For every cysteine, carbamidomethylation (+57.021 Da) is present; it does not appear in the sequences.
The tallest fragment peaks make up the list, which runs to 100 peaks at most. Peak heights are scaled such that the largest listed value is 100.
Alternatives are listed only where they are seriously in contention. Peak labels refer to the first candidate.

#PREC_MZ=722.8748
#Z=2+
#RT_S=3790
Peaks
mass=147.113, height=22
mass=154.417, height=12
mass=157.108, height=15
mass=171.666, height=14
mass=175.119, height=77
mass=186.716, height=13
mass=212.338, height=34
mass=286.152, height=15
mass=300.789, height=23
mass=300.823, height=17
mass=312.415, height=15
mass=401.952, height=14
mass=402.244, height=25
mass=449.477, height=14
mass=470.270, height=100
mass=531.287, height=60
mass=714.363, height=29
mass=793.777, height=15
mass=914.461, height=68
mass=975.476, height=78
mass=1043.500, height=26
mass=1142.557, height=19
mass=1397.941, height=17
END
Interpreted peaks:
175.119	y1
402.244	y3
531.287	y4
975.476	y8
470.270	b4
914.461	b8
1043.500	b9
1142.557	b10
157.108	y1-H2O
286.152	y2-NH3
714.363	precursor-NH3++
Leading candidate: RVVDSIEDEVQR
Reliability: 90%
Chemical formula: C59H101N19O23 | Monoisotopic mass: 1443.7318 Da | Cleavages seen: 5 of 11 | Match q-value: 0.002 | Specificity: one end was not made by the enzyme

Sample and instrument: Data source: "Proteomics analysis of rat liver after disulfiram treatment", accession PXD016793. The origin of the sample is Rattus norvegicus. Experimental condition: strain: Sprague-Dawley; material: liver; treatment: none (standard diet alone); dose: 0 mg/kg body weight; medium: standard diet; time: 12 weeks. The proteins had been digested by trypsin. Data were collected with HCD fragmentation on Q Exactive.